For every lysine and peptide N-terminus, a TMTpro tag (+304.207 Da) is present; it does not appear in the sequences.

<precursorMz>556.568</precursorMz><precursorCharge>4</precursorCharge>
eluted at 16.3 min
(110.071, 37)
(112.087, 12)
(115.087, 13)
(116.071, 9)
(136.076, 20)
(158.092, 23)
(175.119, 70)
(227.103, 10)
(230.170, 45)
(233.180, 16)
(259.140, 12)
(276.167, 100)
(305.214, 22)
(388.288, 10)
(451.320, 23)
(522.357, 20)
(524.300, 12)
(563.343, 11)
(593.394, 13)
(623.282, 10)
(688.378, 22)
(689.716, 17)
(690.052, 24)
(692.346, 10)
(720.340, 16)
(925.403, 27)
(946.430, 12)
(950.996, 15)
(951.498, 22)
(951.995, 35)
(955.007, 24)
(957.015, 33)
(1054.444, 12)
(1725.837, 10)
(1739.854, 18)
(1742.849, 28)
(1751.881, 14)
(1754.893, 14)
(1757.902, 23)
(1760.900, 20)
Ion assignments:
- 175.119: y1
- 276.167: y2
- 623.282: y5
- 925.403: y8
- 1054.444: y9
- 563.343: b7^3
- 158.092: y1-NH3
- 259.140: y2-NH3
- 112.087: imm. R-NH3
- 305.214: intact tag
What it could be:
  KKESTNSMETR (confidence 99%)
Formula: C75[13C]21H166N20[15N]6O30S
Share of listed intensity explained: 34%
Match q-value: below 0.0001
From protein: Prefoldin subunit 3 (VBP1, P61758)
Residues: 94-104
Organism: Homo sapiens
Residues the ladder does not order: K1-K2, S4-N6, M8-E9

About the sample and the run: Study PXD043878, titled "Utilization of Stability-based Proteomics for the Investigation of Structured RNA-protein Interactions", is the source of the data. The sample is from Homo sapiens. Protease for the digest: trypsin. Instrument and fragmentation method: Orbitrap Exploris 480, HCD.